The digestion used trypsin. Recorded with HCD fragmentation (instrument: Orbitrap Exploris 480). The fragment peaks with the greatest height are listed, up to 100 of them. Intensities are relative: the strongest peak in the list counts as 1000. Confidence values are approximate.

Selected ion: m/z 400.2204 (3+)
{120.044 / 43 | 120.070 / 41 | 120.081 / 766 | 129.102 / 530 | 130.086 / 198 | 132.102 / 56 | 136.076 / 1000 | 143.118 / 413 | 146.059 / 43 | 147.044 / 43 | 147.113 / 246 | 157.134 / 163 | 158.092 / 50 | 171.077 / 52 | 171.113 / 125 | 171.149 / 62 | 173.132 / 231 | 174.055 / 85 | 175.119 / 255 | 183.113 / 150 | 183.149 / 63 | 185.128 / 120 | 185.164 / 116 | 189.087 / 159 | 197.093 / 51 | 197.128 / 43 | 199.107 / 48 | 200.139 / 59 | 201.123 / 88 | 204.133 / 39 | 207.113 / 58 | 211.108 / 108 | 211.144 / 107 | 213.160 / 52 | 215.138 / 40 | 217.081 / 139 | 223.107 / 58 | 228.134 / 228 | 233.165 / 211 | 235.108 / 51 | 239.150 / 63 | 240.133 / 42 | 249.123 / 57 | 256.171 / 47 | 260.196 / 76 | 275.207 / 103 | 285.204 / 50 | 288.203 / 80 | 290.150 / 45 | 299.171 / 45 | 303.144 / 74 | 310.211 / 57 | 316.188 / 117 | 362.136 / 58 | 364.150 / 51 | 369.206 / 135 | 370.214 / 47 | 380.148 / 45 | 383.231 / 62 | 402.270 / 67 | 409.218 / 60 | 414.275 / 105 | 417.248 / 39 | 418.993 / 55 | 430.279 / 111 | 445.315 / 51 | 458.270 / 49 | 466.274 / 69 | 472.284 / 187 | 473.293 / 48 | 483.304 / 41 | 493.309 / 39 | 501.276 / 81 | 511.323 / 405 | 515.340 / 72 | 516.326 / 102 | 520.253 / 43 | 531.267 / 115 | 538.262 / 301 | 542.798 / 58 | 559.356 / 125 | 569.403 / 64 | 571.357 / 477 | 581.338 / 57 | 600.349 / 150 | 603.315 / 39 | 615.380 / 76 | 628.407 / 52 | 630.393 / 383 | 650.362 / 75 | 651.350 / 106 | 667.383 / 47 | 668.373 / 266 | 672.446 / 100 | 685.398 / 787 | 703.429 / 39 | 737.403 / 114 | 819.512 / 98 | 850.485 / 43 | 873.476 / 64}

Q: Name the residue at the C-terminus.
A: It is lysine (K).

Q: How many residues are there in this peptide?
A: Length: 10 residues.

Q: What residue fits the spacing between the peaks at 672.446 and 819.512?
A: The gap is 147.066, which matches phenylalanine (F), residue mass 147.068.

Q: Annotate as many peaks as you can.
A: y1 +K (147.113) | y2 +K (275.207) | y4 +AV (445.315) | y5 +N (559.356) | y6 +L (672.446) | y7 +F (819.512) | b3 +YSE (380.148) | y1-18 (129.102) | y1-17 (130.086) | y8-17^2 (466.274) | b3-18 (362.136) | a2 (223.107) | int(LNA) (299.171) | int(SEF) (364.150) | immonium F (120.081) | immonium Y (136.076)

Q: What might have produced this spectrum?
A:
  YSEFLNAVKK [secure]

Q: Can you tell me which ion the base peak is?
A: Peak m/z 136.076 -> immonium Y: the immonium ion of tyrosine.